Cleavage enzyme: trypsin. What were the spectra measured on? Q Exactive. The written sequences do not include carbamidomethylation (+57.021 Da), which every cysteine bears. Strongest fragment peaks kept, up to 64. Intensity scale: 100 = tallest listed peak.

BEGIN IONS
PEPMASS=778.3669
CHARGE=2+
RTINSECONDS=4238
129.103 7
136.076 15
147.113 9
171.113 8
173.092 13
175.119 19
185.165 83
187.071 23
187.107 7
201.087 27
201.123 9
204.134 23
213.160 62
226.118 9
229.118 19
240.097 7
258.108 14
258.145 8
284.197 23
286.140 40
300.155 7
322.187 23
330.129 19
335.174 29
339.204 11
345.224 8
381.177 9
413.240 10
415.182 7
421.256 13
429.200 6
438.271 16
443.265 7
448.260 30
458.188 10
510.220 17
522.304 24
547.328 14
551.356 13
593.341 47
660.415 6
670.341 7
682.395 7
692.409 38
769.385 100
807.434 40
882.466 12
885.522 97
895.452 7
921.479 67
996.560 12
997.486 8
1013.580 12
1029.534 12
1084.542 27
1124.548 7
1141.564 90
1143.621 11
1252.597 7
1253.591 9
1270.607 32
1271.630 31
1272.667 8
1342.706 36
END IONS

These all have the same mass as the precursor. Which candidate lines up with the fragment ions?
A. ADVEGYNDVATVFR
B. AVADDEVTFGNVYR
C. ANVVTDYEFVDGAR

(A)

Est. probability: 90%
Peak identities:
- immonium Y, 136.076
- y1, 175.119
- b2, 187.071
- a3, 258.145
- b3, 286.140
- y2, 322.187
- b4, 415.182
- y3, 421.256
- y4, 522.304
- y5, 593.341
- y6, 692.409
- y7, 807.434
- y8, 921.479
- y9, 1084.542
- y10, 1141.564
- y11-H2O, 1252.597
- y11-NH3, 1253.591
- y11, 1270.607